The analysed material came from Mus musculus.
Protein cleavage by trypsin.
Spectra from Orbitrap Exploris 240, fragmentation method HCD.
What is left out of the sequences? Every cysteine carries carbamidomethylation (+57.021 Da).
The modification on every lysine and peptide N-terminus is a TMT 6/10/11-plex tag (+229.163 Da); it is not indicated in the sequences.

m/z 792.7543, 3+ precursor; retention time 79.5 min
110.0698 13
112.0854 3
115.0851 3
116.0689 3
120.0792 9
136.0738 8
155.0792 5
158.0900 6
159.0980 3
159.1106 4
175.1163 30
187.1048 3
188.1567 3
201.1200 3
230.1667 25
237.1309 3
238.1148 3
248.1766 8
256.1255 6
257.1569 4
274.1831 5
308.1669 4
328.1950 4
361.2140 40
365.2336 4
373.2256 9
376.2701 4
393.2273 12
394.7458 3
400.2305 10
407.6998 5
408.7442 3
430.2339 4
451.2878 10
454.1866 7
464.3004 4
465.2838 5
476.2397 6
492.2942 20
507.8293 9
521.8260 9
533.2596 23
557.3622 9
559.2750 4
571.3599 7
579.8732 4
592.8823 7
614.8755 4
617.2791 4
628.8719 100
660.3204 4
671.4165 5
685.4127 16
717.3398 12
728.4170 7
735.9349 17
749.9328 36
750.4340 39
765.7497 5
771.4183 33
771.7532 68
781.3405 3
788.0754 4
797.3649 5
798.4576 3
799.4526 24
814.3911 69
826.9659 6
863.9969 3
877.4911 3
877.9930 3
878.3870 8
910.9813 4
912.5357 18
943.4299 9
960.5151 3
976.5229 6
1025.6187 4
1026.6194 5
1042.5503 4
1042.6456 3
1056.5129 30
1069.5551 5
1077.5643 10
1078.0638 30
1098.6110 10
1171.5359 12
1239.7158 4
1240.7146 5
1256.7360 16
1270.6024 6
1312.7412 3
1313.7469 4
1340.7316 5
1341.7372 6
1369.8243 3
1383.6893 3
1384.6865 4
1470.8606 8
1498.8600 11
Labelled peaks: 112.0854: immonium R-NH3, 136.0738: immonium Y, 155.0792: internal PG, 158.0900: y1-NH3, 159.1106: internal SV-CO, 175.1163: y1, 187.1048: internal SV, 230.1667: tag ion, 238.1148: internal PGT-H2O, 256.1255: internal PGT, 257.1569: y2-NH3, 274.1831: y2, 361.2140: y3, 365.2336: a1, 373.2256: b4^2, 393.2273: b1, 400.2305: b5-NH3^2, 408.7442: b5^2, 464.3004: a2, 465.2838: b6^2, 476.2397: y4, 492.2942: b2, 521.8260: b7^2, 559.2750: y5-CH4SO, 571.3599: b8^2, 628.8719: b9^2, 660.3204: y6-CH4SO, 685.4127: b10^2, 717.3398: y7-CH4SO, 728.4170: b4-NH3, 749.9328: b11^2, 750.4340: b11^2 iso1, 771.4183: precursor-CH4SO^3, 771.7532: precursor-CH4SO^3 iso1, 781.3405: y7, 798.4576: b12^2, 799.4526: b5-NH3, 814.3911: y8-CH4SO, 826.9659: b13^2, 877.4911: b14^2, 877.9930: b14^2 iso1, 878.3870: y8, 912.5357: b6-NH3, 943.4299: y9-CH4SO, 1025.6187: b7-NH3, 1042.6456: b7, 1056.5129: y10-CH4SO, 1171.5359: y11-CH4SO, 1239.7158: b9-NH3, 1240.7146: b9-NH3 iso1, 1256.7360: b9, 1270.6024: y12-CH4SO, 1369.8243: b10, 1383.6893: y13-CH4SO, 1384.6865: y13-CH4SO iso1, 1470.8606: a11, 1498.8600: b11
Likeliest peptide: YVPRAILVDLEPGTM[Oxidation]DSVR, 0.99
Precursor error: -13.1 ppm
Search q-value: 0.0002
Observed mass: 2375.241 Da
Order not shown by the fragments: P3-R4